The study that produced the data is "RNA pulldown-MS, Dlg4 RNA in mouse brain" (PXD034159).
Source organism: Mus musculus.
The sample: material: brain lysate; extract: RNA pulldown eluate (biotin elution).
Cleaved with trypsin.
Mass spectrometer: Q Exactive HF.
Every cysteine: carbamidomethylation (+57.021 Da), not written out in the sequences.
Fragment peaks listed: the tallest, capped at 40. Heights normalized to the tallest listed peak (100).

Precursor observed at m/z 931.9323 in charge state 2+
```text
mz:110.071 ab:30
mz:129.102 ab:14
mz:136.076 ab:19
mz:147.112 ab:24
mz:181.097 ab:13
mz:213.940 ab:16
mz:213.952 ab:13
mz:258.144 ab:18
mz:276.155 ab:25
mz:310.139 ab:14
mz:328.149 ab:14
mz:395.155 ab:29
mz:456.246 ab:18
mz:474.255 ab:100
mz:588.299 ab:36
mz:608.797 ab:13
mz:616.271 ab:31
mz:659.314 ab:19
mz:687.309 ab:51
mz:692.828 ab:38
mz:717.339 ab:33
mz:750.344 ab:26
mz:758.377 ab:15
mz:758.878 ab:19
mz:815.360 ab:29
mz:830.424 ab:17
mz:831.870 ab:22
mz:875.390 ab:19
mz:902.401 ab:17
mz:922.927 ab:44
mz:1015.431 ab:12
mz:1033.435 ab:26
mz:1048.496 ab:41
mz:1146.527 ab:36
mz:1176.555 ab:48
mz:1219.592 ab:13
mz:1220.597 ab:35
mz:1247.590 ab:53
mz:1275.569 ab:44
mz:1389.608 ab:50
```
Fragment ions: 147.112 [y1], 276.155 [y2], 474.255 [y4], 588.299 [y5], 717.339 [y6], 830.424 [y7], 1048.496 [y9], 1176.555 [y10], 1247.590 [y11], 692.828 [y12 2+], 750.344 [y13 2+], 831.870 [y14 2+], 875.390 [y15 2+], 616.271 [b5], 687.309 [b6], 815.360 [b7], 902.401 [b8], 1033.435 [b9], 1146.527 [b10], 1275.569 [b11], 1389.608 [b12], 129.102 [y1-H2O], 258.144 [y2-H2O], 456.246 [y4-H2O], 1015.431 [b9-H2O], 659.314 [a6], 922.927 [parent-H2O 2+], 310.139 [int(PTE-H2O)], 328.149 [int(PTE)], 110.071 [immonium H], 136.076 [immonium Y]
Best match: LSYDHAQSMIENPTEK
Estimated probability: 0.99
Competing matches: n/a
Calculated mass: 1861.8516 Da
Explained intensity: 85%
Source protein: DIS3-like exonuclease 2 (Dis3l2, Q8CI75)
Location: 490-505
Neutral mass: 1861.850 Da